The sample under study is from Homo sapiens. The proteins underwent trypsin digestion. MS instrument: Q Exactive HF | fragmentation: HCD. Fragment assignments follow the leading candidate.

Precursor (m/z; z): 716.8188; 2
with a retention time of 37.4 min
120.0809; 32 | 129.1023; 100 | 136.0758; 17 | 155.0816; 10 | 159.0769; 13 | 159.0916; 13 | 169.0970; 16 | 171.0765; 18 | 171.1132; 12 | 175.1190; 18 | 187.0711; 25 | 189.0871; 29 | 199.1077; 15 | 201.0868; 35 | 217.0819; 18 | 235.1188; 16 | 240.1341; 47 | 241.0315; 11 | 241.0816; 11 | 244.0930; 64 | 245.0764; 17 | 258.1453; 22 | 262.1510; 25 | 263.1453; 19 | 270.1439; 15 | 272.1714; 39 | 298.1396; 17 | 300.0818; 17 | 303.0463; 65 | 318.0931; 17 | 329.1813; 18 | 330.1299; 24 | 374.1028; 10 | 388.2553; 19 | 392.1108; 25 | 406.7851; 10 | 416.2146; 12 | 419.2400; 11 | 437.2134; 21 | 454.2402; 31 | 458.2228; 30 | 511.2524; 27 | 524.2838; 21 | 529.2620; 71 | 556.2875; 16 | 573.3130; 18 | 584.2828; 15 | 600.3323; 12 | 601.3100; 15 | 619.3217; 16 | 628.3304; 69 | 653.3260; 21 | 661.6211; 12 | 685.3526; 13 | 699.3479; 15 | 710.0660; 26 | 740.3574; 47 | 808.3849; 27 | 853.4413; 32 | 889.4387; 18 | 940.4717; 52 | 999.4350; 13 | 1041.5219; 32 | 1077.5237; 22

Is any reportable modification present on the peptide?
Modified: yes (oxidation on M3).

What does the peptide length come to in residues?
It contains 12 residues.

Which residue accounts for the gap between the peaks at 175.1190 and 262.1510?
The step is 87.0320; serine (S) has residue mass 87.0320 and matches it.

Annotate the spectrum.
175.12: y1 +R | 262.15: y2 +S | 524.28: y4 +YV | 653.33: y5 +E | 740.36: y6 +S | 853.44: y7 +L | 940.47: y8 +S | 1041.52: y9 +T | 245.08: b2 +DE | 392.11: b3 +M(ox) | 374.10: b3-H2O | 217.08: a2 | 136.08: imm(Y)

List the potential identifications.
DEM(ox)TSLSEYVSR 0.99

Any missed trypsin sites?
No.

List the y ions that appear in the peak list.
y1, y2, y4, y5, y6, y7, y8 and y9.

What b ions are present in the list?
b2 and b3.

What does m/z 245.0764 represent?
You are looking at b2 at m/z 245.0764, which corresponds to the first 2 residues (DE), charge 1+.